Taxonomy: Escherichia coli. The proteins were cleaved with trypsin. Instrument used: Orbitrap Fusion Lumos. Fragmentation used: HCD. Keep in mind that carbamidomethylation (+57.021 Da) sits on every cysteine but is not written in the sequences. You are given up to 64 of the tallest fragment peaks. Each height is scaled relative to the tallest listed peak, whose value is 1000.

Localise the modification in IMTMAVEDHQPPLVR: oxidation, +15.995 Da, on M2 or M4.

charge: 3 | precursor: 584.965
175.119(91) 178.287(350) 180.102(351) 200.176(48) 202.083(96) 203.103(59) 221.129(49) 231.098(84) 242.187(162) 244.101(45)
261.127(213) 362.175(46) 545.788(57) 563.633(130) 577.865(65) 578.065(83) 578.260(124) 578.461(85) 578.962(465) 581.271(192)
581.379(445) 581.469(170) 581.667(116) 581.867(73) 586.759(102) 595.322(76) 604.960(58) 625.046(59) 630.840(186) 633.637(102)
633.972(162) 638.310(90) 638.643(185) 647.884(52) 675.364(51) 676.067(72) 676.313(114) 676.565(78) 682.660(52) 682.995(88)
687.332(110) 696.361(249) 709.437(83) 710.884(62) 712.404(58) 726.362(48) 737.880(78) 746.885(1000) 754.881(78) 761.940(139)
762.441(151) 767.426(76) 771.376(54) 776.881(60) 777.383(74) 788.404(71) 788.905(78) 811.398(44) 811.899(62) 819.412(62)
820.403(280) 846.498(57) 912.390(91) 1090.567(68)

The site is M2, that is, IM(ox)TMAVEDHQPPLVR. Checked against b2 at 261.127, y12(2+) at 696.361 and y13(2+) at 746.885: M2 fits, no fit for M4.

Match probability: 0.99
Fragment assignments: y1 = 175.119 | b2 = 261.127 | b3 = 362.175 | y9(2+) = 545.788 | parent-CH4SO(3+) = 563.633 | parent-H2O(3+) = 578.962 | y5 = 581.379 | b10(2+) = 586.759 | y10(2+) = 595.322 | y11(2+) = 630.840 | y12(2+) = 696.361 | y6 = 709.437 | y13-H2O(2+) = 737.880 | y13(2+) = 746.885 | y14-CH4SO(2+) = 788.404 | y14-CH4SO(2+) iso1 = 788.905 | y14-H2O(2+) = 811.398 | y14-H2O(2+) iso1 = 811.899 | y14(2+) = 820.403 | y7 = 846.498 | y9 = 1090.567